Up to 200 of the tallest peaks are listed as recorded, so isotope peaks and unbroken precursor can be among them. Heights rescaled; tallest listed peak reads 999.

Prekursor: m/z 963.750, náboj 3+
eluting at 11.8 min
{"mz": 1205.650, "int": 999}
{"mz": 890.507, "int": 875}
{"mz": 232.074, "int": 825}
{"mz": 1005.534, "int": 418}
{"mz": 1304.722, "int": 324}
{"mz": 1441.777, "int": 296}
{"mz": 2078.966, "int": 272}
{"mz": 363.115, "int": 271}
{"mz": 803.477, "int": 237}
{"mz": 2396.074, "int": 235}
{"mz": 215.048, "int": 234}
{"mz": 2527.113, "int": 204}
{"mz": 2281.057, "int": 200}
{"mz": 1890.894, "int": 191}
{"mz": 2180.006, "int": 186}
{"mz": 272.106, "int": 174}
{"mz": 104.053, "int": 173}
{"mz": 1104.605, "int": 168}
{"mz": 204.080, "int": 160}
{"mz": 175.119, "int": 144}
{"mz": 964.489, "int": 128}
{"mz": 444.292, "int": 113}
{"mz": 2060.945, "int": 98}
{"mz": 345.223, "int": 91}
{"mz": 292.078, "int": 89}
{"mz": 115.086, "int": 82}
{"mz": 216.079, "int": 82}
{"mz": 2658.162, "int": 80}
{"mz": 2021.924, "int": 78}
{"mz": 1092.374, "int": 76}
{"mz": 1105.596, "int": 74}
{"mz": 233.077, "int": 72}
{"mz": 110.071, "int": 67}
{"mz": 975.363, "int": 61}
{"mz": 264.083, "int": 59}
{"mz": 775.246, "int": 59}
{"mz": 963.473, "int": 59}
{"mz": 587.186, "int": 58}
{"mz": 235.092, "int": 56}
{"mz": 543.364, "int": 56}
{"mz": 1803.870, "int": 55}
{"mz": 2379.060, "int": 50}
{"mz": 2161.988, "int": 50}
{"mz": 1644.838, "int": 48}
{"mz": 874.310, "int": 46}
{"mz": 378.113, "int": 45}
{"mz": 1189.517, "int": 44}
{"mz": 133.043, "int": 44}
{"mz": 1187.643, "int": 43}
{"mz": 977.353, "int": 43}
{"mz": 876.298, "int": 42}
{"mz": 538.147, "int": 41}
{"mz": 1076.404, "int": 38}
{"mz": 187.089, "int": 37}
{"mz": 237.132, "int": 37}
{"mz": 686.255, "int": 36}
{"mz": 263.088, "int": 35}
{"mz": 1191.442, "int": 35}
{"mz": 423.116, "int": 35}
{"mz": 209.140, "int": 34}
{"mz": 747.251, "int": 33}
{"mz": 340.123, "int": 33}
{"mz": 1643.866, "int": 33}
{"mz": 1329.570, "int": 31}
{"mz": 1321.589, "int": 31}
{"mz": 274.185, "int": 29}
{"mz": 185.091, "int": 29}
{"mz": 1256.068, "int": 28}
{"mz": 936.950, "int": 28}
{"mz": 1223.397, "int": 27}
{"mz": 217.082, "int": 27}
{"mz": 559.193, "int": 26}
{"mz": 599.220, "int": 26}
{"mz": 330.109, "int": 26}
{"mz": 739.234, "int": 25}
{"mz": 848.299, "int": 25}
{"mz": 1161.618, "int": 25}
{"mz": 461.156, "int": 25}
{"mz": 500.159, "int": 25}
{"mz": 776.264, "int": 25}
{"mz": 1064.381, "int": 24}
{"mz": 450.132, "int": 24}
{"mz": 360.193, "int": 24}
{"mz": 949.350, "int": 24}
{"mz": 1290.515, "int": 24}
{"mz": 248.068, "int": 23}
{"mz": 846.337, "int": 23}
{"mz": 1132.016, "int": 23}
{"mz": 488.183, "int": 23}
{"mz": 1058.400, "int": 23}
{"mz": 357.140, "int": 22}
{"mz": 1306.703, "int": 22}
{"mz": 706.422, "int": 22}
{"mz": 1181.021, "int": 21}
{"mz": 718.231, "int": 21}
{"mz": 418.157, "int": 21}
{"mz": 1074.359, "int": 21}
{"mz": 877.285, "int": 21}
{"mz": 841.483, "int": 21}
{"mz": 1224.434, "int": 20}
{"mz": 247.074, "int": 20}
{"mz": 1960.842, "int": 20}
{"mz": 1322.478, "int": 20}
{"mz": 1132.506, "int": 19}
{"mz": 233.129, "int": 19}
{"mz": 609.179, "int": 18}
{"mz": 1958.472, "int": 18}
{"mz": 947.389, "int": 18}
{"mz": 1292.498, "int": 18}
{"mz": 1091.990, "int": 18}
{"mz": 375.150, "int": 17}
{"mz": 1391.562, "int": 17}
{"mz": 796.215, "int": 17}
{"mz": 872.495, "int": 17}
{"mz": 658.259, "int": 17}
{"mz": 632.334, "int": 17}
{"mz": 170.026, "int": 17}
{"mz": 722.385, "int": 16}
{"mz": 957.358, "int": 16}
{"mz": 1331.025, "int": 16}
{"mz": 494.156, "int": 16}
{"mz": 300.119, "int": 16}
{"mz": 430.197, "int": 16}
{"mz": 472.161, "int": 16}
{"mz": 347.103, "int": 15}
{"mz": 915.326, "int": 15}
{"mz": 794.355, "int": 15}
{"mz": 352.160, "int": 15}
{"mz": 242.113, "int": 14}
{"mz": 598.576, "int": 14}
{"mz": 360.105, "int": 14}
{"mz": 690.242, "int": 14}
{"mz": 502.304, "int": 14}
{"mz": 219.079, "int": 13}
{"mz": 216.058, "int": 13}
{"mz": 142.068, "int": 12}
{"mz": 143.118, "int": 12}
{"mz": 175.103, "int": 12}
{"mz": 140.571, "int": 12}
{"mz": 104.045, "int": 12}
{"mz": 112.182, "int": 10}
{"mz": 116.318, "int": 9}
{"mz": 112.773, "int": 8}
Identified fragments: 175.119 = y1 +R, 274.185 = y2 +V, 345.223 = y3 +A, 444.292 = y4 +V, 543.364 = y5 +V, 706.422 = y6 +Y, 803.477 = y7 +P, 890.507 = y8 +S, 1005.534 = y9 +D, 1104.605 = y10 +V, 1205.650 = y11 +T, 1304.722 = y12 +V, 1441.777 = y13 +H, 1803.870 = y16 +C[Carbamidomethyl]SD, 1890.894 = y17 +S, 2021.924 = y18 +M, 2078.966 = y19 +G, 2180.006 = y20 +T, 2281.057 = y21 +T, 2396.074 = y22 +D, 2527.113 = y23 +M, 2658.162 = y24 +M, 1329.570 = y24^2, 232.074 = b2 +AC[Carbamidomethyl], 363.115 = b3 +M, 494.156 = b4 +M, 609.179 = b5 +D, 872.495 = y8-H2O, 1187.643 = y11-H2O, 936.950 = y17-H2O^2, 2060.945 = y19-H2O, 2161.988 = y20-H2O, 1132.016 = y21-H2O^2, 2379.060 = y22-NH3, 204.080 = a2, 185.091 = int SP, 209.140 = int HV-CO, 217.082 = int DT, 219.079 = int MS, 235.092 = int MM-CO, 237.132 = int HV, 247.074 = int MD, 248.068 = int SC[Carbamidomethyl], 263.088 = int MM, 264.083 = int C[Carbamidomethyl]M-CO, 292.078 = int C[Carbamidomethyl]M, 300.119 = int DSP, 340.123 = int SDH, 352.160 = int DHV, 360.193 = int PYV, 375.150 = int DTTG, 378.113 = int MMD, 423.116 = int C[Carbamidomethyl]MM, 538.147 = int C[Carbamidomethyl]MMD, 104.053 = M immonium, 110.071 = H immonium, 133.043 = C(cam) immonium, 233.077 = b2 isotope
Best hit: AC[Carbamidomethyl]MMDTTGMSC[Carbamidomethyl]SDHVTVDSPYVVAVR (99%)
Mods: carbamidomethylation on C2 and carbamidomethylation on C11
Chemical formula: C117H189N33O42S5
Calculated monoisotopic mass: 2888.2271 Da
Cleavages seen: 22 of 25
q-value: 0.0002
Neutral mass: 2888.228 Da
Residues the ladder does not order: A1-C2, C11-D13

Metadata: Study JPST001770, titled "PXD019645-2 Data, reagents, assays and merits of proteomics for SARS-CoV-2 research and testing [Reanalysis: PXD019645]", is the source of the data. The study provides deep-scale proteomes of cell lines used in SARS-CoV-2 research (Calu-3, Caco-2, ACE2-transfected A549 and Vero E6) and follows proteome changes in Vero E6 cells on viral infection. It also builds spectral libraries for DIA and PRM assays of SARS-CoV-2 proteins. The peptides come from proteins digested with trypsin. The mass spectrometer used for acquisition was Orbitrap Fusion Lumos.